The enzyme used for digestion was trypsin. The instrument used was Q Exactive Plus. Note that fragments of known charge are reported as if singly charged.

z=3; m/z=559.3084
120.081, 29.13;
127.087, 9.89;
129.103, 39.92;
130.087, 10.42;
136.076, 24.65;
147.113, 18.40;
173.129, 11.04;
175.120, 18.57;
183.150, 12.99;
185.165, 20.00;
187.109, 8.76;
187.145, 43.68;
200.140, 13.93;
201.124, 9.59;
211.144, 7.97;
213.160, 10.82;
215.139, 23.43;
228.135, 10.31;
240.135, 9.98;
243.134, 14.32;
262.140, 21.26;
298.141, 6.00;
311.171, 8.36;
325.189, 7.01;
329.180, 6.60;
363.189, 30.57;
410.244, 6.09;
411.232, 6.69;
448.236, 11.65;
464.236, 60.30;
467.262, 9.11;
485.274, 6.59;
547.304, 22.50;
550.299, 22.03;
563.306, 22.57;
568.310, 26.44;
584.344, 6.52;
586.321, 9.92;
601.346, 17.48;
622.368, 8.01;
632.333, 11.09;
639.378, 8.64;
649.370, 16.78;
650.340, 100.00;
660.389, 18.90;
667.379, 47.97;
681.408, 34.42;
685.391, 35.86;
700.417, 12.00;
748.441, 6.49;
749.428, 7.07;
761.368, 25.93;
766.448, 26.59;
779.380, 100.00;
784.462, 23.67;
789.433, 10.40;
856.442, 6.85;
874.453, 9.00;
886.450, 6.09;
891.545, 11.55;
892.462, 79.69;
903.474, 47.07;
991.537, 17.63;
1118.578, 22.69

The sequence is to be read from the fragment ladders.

The precursor m/z of 559.3084 at charge 3+ translates to a neutral mass of 1674.903 Da.

y series, read from the C-terminus, beginning at water plus a proton (19.018):
y1 147.113: +128.095 = K
y2 262.140: +115.027 = D
y3 363.189: +101.049 = T
y4 464.236: +101.047 = T
y5 563.306: +99.070 = V
y6 650.340: +87.034 = S
y7 779.380: +129.040 = E
y8 892.462: +113.082 = L/I
y9 991.537: +99.075 = V
MH+ exceeds the last y ion by 684.37, corresponding to an unassigned stretch

Reading the b ions from the N-terminus, with a proton (1.007) as the start:
b? 485.274: +484.267 = an unassigned stretch
b? 586.321: +101.047 = T
b? 685.391: +99.070 = V
b? 784.462: +99.071 = V

Combined: (484.267 Da)TVVLESVTTDK. These steps give only the mass of each gap. Mass does not tell L from I, so L stands for either.

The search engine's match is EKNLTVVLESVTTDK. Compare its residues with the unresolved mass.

484.267: EKNL, 484.265 by calculation
The peptide's calculated mass is 1674.904 Da.

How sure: 99%
Marked peaks:
y6 650.340
y7 779.380
y8 892.462
y4 464.236
b6-H2O 667.379
int. LT-CO 187.145
y1-H2O 129.103
b6 685.391
y3 363.189
b7-H2O 766.448
b5-H2O 568.310
y7-H2O 761.368
b7 784.462
int. LT 215.139
y5 563.306
y2 262.140
int. VL-CO 185.165
y1 147.113
y9 991.537
int. LE 243.134
int. NL-CO 200.140
y6-H2O 632.333
int. TV-CO 173.129
int. VL 213.160
y1-NH3 130.087
int. NL 228.135
b2-H2O 240.135
b5 586.321
int. TV 201.124
b4-H2O 467.262
y8-H2O 874.453
int. SV 187.109
int. NLT-H2O 311.171
int. NLT 329.180
b4 485.274